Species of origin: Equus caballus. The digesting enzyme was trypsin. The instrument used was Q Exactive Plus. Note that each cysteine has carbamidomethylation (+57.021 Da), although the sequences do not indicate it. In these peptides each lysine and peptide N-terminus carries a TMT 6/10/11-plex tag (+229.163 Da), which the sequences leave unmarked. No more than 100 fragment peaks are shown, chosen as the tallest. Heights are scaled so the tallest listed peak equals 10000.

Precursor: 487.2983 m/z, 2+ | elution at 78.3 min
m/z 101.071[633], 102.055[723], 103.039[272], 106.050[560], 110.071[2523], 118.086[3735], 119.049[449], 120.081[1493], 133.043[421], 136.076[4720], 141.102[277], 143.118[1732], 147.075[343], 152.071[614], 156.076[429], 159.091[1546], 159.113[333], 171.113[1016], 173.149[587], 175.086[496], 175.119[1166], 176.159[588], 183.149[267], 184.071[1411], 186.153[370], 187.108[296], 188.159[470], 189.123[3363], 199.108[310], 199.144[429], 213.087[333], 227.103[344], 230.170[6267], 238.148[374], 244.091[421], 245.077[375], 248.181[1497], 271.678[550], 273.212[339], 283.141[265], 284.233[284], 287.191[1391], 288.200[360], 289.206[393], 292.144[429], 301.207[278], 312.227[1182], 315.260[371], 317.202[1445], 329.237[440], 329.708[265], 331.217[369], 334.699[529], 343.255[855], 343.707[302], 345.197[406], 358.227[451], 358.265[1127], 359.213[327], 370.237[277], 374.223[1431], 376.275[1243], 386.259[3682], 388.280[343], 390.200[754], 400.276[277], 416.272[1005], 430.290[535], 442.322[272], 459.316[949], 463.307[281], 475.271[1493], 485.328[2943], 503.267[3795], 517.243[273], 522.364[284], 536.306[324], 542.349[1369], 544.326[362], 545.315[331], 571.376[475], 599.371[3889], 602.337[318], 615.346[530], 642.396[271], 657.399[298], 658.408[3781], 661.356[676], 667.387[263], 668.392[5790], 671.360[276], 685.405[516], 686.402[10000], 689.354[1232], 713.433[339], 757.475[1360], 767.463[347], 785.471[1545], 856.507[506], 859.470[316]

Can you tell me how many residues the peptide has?
Length: 9 residues.

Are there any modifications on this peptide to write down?
No, none to report.

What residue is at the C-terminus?
V (valine).

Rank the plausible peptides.
GVVGGSVAV
Reliability: confident, 99%

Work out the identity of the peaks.
118.09: y1 +V
189.12: y2 +A
287.19: b1 +G
386.26: b2 +V
485.33: b3 +V
542.35: b4 +G
599.37: b5 +G
686.40: b6 +S
785.47: b7 +V
856.51: b8 +A
171.11: y2-18
668.39: b6-18
767.46: b7-18
358.27: a2
571.38: a5
658.41: a6
757.48: a7
230.17: tag ion

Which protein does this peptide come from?
Polymeric immunoglobulin receptor (PIGR, A0A9L0T780), residues 460 to 468.

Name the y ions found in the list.
y1 and y2.